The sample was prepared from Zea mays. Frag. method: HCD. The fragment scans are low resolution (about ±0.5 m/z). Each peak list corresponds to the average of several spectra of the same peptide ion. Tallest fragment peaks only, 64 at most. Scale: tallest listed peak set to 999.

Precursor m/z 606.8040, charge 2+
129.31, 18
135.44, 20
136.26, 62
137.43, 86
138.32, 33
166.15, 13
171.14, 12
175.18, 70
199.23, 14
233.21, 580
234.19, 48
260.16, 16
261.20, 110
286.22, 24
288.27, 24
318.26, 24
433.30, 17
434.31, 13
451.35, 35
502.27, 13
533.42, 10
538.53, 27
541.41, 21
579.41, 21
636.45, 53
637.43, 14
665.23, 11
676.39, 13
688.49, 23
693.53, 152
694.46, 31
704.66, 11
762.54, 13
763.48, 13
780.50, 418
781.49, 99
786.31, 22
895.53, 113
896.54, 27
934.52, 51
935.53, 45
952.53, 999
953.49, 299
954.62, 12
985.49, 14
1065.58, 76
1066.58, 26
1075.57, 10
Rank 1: FLGDSGGQYLR
Confidence: near certain
Lower-ranked matches: n/a
Modifications: none; Share of listed intensity explained: 86%
Fragment matches:
129.31, 18 "?"
135.44, 20 "?"
136.26, 62 "immonium Y"
137.43, 86 "?"
138.32, 33 "?"
166.15, 13 "?"
171.14, 12 "?"
175.18, 70 "y1"
199.23, 14 "?"
233.21, 580 "a2"
234.19, 48 "?"
260.16, 16 "?"
261.20, 110 "b2"
286.22, 24 "?"
288.27, 24 "y2"
318.26, 24 "b3"
433.30, 17 "?"
434.31, 13 "?"
451.35, 35 "y3"
502.27, 13 "b5-H2O"
533.42, 10 "?"
538.53, 27 "?"
541.41, 21 "?"
579.41, 21 "y4"
636.45, 53 "y5"
637.43, 14 "y5 isotope"
665.23, 11 "?"
676.39, 13 "?"
688.49, 23 "?"
693.53, 152 "y6"
694.46, 31 "y6 isotope"
704.66, 11 "?"
762.54, 13 "?"
763.48, 13 "?"
780.50, 418 "y7"
781.49, 99 "y7 isotope"
786.31, 22 "?"
895.53, 113 "y8"
896.54, 27 "y8 isotope"
934.52, 51 "y9-H2O"
935.53, 45 "?"
952.53, 999 "y9"
953.49, 299 "y9 isotope"
954.62, 12 "?"
985.49, 14 "?"
1065.58, 76 "y10"
1066.58, 26 "y10 isotope"
1075.57, 10 "?"